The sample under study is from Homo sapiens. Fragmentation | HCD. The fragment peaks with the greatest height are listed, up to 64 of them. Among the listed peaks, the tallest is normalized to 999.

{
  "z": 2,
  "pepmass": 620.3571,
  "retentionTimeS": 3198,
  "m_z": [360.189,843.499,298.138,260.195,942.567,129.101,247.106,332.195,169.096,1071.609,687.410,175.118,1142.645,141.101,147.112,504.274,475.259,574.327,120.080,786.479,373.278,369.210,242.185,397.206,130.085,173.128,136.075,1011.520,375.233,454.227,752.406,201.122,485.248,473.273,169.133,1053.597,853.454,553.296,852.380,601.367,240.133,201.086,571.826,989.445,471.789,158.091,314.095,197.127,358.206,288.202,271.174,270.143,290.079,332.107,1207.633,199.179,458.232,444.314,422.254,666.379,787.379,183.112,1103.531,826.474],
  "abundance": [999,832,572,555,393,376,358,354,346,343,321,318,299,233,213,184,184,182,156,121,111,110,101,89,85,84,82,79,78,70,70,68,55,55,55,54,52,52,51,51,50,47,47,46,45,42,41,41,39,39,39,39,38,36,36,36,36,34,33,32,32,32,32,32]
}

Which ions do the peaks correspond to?
| m/z | ion |
|---|---|
| 141.10 | a2 |
| 158.09 | y1-NH3 |
| 169.10 | b2 |
| 175.12 | y1 |
| 201.09 | internal AE |
| 270.14 | a3 |
| 298.14 | b3 |
| 369.21 | a4 |
| 397.21 | b4 |
| 422.25 | y8++ |
| 454.23 | b5 |
| 458.23 | y4-NH3 |
| 471.79 | y9++ |
| 475.26 | y4 |
| 553.30 | b6 |
| 571.83 | y11++ |
| 574.33 | y5 |
| 666.38 | b7 |
| 687.41 | y6 |
| 786.48 | y7 |
| 826.47 | y8-NH3 |
| 843.50 | y8 |
| 942.57 | y9 |
| 1053.60 | y10-H2O |
| 1071.61 | y10 |
| 1142.65 | y11 |

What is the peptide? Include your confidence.
* PAEVGVLVGKDR, 0.99

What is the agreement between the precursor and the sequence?
The deviation from the calculated m/z of 620.3564 is +1.1 ppm.

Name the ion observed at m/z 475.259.
Identity of m/z 475.259: y4 - the last 4 residues (GKDR), charge 1+.

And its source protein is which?
Profilin-1 (PFN1, P07737), residues 45 to 56.